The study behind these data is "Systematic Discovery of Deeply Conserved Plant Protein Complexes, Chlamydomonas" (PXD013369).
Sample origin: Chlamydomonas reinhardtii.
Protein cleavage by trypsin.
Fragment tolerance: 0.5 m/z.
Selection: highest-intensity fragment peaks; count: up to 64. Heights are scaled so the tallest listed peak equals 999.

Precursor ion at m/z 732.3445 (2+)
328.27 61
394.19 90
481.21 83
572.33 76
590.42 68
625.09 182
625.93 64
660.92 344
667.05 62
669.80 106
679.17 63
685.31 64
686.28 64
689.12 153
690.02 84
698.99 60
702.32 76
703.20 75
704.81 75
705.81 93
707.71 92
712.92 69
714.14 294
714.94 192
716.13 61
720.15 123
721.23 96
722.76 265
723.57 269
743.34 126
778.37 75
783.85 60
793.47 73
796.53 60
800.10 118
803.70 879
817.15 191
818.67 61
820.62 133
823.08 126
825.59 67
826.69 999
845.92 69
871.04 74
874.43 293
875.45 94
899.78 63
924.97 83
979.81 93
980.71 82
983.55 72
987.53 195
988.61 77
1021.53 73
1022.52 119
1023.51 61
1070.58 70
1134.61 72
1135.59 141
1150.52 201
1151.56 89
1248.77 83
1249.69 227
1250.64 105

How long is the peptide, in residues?
12 residues long.

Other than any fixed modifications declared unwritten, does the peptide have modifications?
Yes. On the peptide: carbamidomethylation on C11.

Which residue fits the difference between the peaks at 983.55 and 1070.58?
With a residue mass of 87.03, serine (S) matches the gap of 87.03.

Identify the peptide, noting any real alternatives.
TIVYIMDFSSC(cam)K, very strong

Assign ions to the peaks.
y3 394.19, y4 481.21, b5-H2O 572.33, b5 590.42, prec-H2O^2 723.57, y6 743.34, y7 874.43, y7+i 875.45, b8 983.55, y8 987.53, y8+i 988.61, b9 1070.58, y9 1150.52, y9+i 1151.56, y10 1249.69, y10+i 1250.64